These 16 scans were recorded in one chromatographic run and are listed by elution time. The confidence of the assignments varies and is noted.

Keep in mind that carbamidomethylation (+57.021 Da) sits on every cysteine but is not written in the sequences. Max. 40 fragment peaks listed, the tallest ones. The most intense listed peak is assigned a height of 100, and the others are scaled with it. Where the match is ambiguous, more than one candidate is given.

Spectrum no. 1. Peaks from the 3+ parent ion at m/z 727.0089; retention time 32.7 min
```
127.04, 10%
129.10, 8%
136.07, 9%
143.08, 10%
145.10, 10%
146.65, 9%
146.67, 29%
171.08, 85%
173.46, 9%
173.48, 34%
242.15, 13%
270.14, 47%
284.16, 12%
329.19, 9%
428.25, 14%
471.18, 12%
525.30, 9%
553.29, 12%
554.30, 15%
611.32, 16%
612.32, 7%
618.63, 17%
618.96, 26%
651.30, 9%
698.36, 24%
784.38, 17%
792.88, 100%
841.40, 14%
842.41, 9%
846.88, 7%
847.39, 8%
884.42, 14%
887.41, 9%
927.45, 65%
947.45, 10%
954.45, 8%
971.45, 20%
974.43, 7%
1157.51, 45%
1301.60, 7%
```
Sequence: no peptide assigned

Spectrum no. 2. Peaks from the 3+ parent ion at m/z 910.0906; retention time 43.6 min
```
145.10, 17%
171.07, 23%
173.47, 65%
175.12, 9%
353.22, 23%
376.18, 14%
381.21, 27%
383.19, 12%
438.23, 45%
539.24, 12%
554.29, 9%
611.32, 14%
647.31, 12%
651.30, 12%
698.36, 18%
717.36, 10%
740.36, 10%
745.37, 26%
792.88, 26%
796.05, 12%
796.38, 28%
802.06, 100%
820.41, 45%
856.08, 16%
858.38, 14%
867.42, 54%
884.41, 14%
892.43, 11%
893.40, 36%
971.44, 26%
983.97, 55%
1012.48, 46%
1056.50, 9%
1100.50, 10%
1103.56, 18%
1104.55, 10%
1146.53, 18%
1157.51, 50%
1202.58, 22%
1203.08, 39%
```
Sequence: not identified

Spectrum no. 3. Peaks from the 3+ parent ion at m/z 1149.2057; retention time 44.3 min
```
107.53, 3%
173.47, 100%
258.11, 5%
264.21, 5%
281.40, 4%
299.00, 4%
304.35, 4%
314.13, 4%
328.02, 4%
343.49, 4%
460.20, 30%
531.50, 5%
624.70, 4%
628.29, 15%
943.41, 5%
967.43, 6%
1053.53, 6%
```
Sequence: not identified

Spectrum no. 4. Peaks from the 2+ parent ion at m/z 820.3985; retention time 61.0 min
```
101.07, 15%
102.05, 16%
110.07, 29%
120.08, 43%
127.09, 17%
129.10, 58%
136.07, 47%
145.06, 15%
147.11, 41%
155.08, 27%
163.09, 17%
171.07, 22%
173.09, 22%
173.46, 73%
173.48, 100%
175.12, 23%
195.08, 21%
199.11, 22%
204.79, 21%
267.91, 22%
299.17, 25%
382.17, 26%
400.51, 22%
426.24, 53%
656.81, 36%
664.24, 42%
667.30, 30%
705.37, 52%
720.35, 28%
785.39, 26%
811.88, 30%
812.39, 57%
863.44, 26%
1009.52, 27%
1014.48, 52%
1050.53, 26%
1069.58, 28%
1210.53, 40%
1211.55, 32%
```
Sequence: none found

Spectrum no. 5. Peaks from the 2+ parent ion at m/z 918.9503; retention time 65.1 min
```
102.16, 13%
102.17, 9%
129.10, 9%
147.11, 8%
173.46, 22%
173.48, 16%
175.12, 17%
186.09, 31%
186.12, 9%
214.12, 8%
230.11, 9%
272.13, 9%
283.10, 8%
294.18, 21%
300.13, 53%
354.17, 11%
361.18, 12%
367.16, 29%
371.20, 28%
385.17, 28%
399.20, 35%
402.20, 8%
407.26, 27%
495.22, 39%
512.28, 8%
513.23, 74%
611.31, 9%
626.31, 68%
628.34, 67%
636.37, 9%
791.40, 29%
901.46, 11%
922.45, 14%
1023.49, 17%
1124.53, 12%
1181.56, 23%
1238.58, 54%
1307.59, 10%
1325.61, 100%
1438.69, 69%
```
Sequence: unknown

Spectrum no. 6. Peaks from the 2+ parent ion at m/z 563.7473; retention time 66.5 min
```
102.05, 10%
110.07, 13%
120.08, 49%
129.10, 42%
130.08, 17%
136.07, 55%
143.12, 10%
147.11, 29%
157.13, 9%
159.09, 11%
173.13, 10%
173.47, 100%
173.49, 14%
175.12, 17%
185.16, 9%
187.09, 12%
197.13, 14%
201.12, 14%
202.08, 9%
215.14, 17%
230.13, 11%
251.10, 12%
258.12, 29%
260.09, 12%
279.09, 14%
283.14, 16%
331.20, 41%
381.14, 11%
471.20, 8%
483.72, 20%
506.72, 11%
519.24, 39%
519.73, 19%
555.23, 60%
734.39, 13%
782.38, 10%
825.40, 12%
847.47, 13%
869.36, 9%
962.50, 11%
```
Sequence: no reliable match

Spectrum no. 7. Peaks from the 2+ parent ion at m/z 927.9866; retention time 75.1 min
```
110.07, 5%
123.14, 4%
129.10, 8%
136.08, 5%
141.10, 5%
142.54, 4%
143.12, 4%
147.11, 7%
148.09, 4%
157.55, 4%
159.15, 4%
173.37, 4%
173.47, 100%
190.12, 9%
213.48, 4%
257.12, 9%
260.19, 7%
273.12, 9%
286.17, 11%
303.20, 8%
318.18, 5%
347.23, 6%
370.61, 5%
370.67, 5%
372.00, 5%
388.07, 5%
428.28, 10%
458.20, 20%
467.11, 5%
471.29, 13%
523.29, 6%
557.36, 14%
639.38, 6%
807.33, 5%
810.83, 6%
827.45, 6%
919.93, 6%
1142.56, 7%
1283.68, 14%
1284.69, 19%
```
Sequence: no peptide assigned

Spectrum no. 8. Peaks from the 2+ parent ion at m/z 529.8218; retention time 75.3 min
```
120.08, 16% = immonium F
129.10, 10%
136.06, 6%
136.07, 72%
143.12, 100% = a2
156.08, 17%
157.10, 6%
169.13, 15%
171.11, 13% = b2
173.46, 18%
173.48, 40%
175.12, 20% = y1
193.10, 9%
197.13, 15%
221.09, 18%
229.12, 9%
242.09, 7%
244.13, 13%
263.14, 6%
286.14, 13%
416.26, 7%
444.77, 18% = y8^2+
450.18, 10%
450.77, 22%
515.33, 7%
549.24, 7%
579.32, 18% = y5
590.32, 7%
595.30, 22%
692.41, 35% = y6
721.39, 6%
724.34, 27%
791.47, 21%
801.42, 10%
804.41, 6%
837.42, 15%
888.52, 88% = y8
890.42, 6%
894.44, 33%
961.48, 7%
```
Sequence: GIVPLFSAVR
How sure: 0.35
Runners-up: GIPVLFSAVR [0.25]; something unlisted [0.40]
These differ by one swap of neighbours.
Likely co-fragmented peptide: YGLECLFR [z=2] - b2 221.09, y4 595.30, y5 724.34, y6 837.42, y7 894.44

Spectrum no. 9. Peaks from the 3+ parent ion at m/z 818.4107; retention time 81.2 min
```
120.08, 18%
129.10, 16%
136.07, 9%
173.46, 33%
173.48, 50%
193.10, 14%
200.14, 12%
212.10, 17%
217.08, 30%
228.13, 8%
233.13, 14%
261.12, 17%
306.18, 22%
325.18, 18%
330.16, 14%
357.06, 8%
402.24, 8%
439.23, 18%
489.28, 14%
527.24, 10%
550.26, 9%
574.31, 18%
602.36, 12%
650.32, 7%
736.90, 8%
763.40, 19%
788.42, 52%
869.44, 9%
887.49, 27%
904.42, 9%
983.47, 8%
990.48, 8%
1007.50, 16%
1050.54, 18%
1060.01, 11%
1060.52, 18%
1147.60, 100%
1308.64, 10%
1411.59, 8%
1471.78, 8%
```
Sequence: unidentified

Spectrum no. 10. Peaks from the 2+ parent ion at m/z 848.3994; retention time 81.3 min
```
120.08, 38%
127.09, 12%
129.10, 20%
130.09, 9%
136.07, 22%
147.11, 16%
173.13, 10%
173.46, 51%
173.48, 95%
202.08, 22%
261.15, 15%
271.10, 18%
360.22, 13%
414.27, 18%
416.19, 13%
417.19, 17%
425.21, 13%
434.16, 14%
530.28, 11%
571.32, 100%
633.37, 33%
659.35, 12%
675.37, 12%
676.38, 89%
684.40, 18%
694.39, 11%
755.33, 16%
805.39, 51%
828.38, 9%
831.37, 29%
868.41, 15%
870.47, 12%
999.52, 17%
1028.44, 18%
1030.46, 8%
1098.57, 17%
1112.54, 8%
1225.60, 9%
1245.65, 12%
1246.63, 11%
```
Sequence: not identified

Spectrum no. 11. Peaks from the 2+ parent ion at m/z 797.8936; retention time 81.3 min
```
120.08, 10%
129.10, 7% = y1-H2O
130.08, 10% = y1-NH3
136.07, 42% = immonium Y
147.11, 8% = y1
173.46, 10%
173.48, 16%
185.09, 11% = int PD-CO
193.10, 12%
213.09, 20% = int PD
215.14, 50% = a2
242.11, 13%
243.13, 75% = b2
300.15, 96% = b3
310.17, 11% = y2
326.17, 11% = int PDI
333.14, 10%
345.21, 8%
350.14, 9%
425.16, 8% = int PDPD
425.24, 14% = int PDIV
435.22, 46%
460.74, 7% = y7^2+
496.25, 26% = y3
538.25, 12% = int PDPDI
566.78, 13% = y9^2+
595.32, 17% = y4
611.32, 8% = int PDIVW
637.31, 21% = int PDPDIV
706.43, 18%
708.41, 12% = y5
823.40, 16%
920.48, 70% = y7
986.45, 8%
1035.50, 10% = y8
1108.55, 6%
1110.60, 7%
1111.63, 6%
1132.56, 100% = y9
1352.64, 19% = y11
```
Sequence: IEGYPDPDIVWYK
How sure: 0.95

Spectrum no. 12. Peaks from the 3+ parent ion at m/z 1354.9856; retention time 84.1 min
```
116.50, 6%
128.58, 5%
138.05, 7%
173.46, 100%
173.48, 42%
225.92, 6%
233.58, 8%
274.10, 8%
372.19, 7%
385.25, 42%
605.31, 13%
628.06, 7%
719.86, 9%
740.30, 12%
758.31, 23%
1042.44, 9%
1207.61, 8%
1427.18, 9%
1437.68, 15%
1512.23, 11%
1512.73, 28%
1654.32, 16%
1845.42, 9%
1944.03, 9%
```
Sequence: none found

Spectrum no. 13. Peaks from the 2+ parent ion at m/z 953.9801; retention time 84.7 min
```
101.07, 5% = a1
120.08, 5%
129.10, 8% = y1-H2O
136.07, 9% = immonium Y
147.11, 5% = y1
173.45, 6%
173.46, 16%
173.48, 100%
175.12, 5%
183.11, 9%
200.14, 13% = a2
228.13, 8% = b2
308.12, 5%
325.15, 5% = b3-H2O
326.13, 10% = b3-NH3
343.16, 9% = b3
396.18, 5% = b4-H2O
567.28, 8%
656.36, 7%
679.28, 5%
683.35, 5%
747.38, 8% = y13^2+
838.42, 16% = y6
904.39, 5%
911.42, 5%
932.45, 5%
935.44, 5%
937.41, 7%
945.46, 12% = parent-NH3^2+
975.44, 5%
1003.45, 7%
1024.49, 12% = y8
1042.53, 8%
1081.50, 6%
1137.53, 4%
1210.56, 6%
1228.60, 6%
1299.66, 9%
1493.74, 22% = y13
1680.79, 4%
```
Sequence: QVDAPGTTLSVYDNWLK
How sure: 0.85
Runners-up: something unlisted [0.15]

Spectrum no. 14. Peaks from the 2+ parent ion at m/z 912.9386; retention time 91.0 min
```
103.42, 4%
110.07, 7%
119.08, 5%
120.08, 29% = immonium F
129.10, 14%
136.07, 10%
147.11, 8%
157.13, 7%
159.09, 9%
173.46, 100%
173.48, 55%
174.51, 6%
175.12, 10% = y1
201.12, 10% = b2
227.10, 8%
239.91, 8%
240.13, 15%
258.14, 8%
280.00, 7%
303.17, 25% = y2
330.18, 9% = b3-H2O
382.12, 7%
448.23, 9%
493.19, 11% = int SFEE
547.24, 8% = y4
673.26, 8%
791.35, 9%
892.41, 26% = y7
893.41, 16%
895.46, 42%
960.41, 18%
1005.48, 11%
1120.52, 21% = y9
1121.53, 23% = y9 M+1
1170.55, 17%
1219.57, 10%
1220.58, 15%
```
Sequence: ISFEEVDITMLEDQR
How sure: 0.90

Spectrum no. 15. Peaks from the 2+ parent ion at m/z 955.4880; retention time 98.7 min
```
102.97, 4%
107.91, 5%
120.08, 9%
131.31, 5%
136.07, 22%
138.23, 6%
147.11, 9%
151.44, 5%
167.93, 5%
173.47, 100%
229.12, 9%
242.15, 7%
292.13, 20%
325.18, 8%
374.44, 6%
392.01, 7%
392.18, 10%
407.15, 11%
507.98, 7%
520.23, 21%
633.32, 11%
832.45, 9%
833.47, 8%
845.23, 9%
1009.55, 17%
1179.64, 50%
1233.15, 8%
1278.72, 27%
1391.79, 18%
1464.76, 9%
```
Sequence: none found

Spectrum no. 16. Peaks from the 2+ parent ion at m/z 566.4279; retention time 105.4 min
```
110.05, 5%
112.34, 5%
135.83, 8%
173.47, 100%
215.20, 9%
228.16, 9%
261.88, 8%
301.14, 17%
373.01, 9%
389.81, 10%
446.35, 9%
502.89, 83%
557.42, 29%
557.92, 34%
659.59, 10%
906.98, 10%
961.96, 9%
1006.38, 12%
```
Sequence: no confident match

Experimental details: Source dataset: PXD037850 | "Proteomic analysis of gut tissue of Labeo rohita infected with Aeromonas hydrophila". Species: Labeo rohita. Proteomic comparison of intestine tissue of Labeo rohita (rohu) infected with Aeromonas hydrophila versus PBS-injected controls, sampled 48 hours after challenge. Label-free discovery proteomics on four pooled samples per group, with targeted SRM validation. Sample details: material: intestine tissue; treatment: vehicle (PBS injection); time: 48 hours post infection. Proteins were digested with trypsin. Mass spectrometer Orbitrap Fusion, fragmentation HCD.